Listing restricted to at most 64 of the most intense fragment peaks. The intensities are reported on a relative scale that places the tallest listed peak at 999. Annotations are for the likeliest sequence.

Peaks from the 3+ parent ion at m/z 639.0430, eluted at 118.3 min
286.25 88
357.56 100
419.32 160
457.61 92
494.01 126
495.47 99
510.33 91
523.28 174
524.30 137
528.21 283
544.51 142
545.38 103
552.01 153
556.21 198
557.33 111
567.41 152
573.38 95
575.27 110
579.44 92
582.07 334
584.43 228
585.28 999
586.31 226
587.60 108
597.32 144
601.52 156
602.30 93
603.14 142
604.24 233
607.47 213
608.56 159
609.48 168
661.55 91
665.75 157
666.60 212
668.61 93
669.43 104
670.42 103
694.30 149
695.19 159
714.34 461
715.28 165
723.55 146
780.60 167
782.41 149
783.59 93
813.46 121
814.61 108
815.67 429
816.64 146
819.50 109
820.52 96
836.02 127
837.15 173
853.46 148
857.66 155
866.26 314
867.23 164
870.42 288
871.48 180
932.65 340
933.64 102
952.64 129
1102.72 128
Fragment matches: y2 at 286.25, b11++ at 523.28, y5 at 528.21, b12++ at 552.01, y6 at 585.28, y6 isotope at 586.31, b13++ at 601.52, y7 at 714.34, y7 isotope at 715.28, y8 at 813.46, b18++ at 815.67, b9 at 819.50, b19++ at 866.26, y9 at 870.42, y9 isotope at 871.48, b10 at 932.65, b10 isotope at 933.64, b12 at 1102.72
ID: K[+8.0142]GGILAIASLIGVEGGNATR[+10.0083], confident
Molecular formula: C70[13C]12H145N19[15N]6O26 | Precursor error: +2.8 ppm | Cleavages seen: 9 of 19 | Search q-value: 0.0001 | From protein: Serine/threonine-protein kinase mTOR (MTOR, P42345) | Species: Homo sapiens | Observed mass: 1914.107 Da | Order not shown by the fragments: K1-S9, G16-A18

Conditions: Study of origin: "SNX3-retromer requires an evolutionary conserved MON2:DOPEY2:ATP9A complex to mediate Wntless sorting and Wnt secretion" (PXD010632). The origin of the sample is Homo sapiens. Sample conditions: strain: RPE-1; material: cell lysate; extract: GFP nanotrap immunoprecipitation; silac channels: GFP (light), GFP-SNX3 (medium), GFP-SNX12 (heavy). Digested with trypsin. The spectra come from LTQ Orbitrap Velos, and fragmentation was by CID. Fragment masses are of low resolution, good to about 0.5 m/z.